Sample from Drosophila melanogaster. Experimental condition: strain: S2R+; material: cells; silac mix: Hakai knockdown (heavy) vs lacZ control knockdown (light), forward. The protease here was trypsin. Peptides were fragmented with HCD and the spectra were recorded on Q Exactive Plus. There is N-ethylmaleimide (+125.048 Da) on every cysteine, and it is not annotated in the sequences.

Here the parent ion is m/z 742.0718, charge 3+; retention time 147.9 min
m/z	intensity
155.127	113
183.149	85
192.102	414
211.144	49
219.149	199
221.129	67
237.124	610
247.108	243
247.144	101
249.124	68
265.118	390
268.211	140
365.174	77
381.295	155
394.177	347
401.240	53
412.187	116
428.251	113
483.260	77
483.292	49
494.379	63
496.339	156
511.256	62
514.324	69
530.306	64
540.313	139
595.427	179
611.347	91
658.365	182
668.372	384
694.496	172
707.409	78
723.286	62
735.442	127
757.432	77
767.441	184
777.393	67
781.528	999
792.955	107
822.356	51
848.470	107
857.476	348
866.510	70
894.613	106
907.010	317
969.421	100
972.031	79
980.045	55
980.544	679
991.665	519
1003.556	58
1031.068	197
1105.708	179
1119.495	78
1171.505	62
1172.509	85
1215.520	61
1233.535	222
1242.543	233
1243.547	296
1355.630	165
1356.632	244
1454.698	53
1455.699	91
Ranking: {"YTFVEDCK[Label:13C(6)15N(2)]NPLSVTILIK[Label:13C(6)15N(2)]": "confident"}
Mods: a heavy SILAC label on K8 and a heavy SILAC label on K18
Chemical formula: C90[13C]12H162N18[15N]4O30S
Precursor error: +4.7 ppm
Cleavages seen: 16 of 17
Protein: Chaperonin containing TCP1 subunit 6 (CCT6, Q9VXQ5)
Protein's organism: Drosophila melanogaster
Order not shown by the fragments: C7-K8
Peak annotations:
mz,ion
781.528,y7+
980.544,y16++
237.124,a2+
991.665,y9+
265.118,b2+
857.476,y14++
394.177,b3-H2O+
907.010,y15++
247.108,b2-H2O+
1233.535,b9+
219.149,internal FV-CO
1031.068,y17++
595.427,y5+
1105.708,y10+
694.496,y6+
496.339,y9++
381.295,y3+
268.211,y2+
735.442,y12++
412.187,b3+
155.127,y1+
792.955,y13++
848.470,y14-H2O++
894.613,y8+
247.144,internal FV
183.149,internal PL-CO
972.031,y16-NH3++
1119.495,b8+
483.260,a4+
365.174,internal CK[Label:13C(6)15N(2)]
249.124,internal TF
221.129,internal TF-CO
494.379,y4+
511.256,b4+
1215.520,b9-H2O+
401.240,internal LSVT
211.144,internal PL